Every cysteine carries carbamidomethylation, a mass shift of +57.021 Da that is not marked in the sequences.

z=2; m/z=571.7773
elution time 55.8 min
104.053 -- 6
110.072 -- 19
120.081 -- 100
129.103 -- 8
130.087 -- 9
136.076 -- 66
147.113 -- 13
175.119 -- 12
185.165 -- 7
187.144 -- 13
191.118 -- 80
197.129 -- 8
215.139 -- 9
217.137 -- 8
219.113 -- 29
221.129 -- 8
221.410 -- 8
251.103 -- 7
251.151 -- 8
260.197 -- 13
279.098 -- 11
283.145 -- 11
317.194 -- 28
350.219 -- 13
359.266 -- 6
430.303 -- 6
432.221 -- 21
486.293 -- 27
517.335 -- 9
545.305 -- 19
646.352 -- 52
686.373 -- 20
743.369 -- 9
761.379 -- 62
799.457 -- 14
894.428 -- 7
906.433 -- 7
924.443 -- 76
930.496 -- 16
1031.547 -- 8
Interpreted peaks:
ion	m/z
y(1)+	175.119
y(3)+	317.194
y(4)+	432.221
y(5)+	545.305
y(6)+	646.352
y(7)+	761.379
y(8)+	924.443
b(2)+	219.113
y(7)-H2O+	743.369
y(8)-H2O+	906.433
a(2)+	191.118
internal TL-CO	187.144
internal TL-H2O	197.129
internal TL	215.139
internal YD-CO	251.103
internal YD	279.098
imm(F)	120.081
imm(Y)	136.076
Possible sequences: {"AFYDTLDAAR": "99%"}
Theoretical neutral mass: 1141.5404 Da; Error: -0.3 ppm; Precursor neutral mass: 1141.540 Da; Order not fixed by the main ion series: A1-F2

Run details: Sampled organism(s): Homo sapiens. Protein digestion was performed with trypsin. Fragmentation was done with HCD.